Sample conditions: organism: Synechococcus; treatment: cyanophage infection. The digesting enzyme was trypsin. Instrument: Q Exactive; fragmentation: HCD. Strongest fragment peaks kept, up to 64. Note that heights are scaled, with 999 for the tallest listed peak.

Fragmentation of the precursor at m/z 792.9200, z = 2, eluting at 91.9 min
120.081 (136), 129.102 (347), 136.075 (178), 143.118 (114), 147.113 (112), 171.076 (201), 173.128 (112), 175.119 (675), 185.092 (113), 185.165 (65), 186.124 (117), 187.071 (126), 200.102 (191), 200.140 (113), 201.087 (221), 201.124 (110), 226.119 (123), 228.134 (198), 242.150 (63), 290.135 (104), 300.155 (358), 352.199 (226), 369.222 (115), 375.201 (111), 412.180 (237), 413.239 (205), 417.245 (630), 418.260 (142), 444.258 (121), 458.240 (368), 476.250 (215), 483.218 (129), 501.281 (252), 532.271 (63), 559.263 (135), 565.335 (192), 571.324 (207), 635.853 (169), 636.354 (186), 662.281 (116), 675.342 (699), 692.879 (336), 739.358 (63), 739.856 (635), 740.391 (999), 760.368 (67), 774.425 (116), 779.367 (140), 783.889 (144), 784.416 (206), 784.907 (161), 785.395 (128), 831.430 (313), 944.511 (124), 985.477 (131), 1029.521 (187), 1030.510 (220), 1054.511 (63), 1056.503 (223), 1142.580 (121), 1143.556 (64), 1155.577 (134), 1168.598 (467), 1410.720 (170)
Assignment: AEVIVAANREDLER - 90%
Mods: none; Elemental formula: C66H113N21O24; Theoretical neutral mass: 1583.8267 Da; Error: -0.8 ppm; Bond coverage: 6 of 13; Order not shown by the fragments: A1-E2, V5-E10, L12-E13
Interpreted peaks: 175.119: y1, 201.087: b2, 242.150: internal-VAA, 300.155: b3, 413.239: b4, 417.245: y3, 532.271: y4, 565.335: b6-H2O, 692.879: y12++, 985.477: y8-NH3, 1056.503: y9-NH3, 1155.577: y10-NH3, 1168.598: b11, 1410.720: b13